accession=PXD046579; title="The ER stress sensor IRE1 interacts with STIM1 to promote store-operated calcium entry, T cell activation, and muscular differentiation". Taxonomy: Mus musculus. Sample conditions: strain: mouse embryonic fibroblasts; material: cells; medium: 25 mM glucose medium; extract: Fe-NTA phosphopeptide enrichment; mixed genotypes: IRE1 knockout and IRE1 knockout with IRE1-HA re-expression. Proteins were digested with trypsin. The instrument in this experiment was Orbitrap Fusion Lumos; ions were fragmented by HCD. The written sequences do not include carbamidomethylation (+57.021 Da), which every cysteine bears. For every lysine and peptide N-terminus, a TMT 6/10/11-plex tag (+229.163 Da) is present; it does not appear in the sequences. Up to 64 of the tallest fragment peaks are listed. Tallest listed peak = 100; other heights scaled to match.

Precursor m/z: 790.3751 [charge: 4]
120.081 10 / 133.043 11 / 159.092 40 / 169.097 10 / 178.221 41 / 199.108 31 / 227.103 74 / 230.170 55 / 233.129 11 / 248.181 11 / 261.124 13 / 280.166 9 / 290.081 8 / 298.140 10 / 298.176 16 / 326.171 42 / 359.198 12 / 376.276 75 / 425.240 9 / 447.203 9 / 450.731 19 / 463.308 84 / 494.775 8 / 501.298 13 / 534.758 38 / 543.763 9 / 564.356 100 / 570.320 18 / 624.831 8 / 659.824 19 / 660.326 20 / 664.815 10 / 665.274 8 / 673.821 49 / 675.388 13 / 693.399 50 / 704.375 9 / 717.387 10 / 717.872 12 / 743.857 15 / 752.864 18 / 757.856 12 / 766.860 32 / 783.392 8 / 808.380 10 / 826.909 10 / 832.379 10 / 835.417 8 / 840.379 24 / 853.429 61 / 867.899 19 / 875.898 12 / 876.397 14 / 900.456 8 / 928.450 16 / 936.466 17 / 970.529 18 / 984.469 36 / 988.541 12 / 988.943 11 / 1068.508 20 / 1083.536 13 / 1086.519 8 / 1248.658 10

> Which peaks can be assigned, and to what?
y1 376.276 | y2 463.308 | y3 564.356 | y4 693.399 | y5 853.429 | y6 984.469 | y7 1083.536 | b2 501.298 | b5 928.450 | b7 1086.519 | b7++ 543.763 | b9++ 673.821 | b10++ 766.860 | b11++ 840.379 | b12++ 875.898 | b14++ 988.943 | y4-H2O 675.388 | y5-H2O 835.417 | b3-H3PO4 570.320 | b4-H3PO4 717.387 | b4-H3PO4++ 359.198 | b7-H3PO4 988.541 | b7-H2O 1068.508 | b7-H3PO4++ 494.775 | b7-H2O++ 534.758 | b9-H3PO4 1248.658 | b9-H3PO4++ 624.831 | b9-H2O++ 664.815 | b10-H3PO4++ 717.872 | b10-H2O++ 757.856 | b12-H3PO4++ 826.909 | a5 900.456 | internal-AP 169.097 | internal-TP 199.108 | internal-PE 227.103 | internal-PY-CO 233.129 | internal-PY 261.124 | internal-CE 290.081 | internal-APE 298.140 | internal-PEV 326.171 | internal-PEVV 425.240 | internal-PYW 447.203 | internal-PYWM[+15.9949]A 665.274 | immonium F 120.081 | immonium C(cam) 133.043 | immonium W 159.092 | cleaved tag 230.170 | b12++ 13C 876.397

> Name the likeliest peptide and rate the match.
  RDS[+79.9663]FIGTPYWM[+15.9949]APEVVMCETSK (98%)

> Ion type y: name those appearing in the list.
y1, y2, y3, y4, y5, y6 and y7.

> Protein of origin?
STE20-like serine/threonine-protein kinase (Slk, O54988), residues 187 to 208.

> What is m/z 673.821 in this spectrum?
The peak at m/z 673.821 belongs to b9++, i.e. the first 9 residues (RDSFIGTPY), charge 2+.

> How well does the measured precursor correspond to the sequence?
The theoretical value, m/z 790.3755, yields a relative error of -0.5 ppm.